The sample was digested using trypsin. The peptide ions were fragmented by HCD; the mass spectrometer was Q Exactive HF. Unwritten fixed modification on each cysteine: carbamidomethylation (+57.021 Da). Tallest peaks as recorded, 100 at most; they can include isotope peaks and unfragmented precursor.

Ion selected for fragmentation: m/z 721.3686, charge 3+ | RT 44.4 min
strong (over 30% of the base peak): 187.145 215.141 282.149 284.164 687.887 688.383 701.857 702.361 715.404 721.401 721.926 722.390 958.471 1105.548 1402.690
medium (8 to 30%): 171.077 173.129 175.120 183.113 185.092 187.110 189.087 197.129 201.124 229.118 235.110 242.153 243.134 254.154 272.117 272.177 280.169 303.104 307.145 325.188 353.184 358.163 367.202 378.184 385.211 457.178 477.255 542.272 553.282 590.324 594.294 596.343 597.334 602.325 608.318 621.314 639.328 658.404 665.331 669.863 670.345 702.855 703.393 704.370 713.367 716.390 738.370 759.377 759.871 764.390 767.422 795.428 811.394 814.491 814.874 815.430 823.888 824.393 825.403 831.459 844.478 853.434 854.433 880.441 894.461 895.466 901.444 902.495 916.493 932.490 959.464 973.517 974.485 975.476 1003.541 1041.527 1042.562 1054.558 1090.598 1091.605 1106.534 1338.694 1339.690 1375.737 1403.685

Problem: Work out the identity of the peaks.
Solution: 665.331 [y5], 764.390 [y6], 901.444 [y7], 958.471 [y8], 1105.548 [y9], 553.282 [y9^2+], 1402.690 [y12], 701.857 [y12^2+], 759.377 [y13^2+], 823.888 [y14^2+], 880.441 [y15^2+], 974.485 [y17^2+], 215.141 [b2], 669.863 [y12-CH4SO^2+], 814.874 [y14-H2O^2+], 197.129 [b2-H2O], 284.164 [b3-H2O], 385.211 [b4-H2O], 187.145 [a2], 358.163 [internal IED], 639.328 [internal PSIFGH], 702.361 [y12^2+ isotope], 824.393 [y14^2+ isotope], 1403.685 [y12 isotope]

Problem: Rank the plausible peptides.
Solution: ITSTIEDPSIFGHVEEM[Oxidation]LK
Probability correct: 99%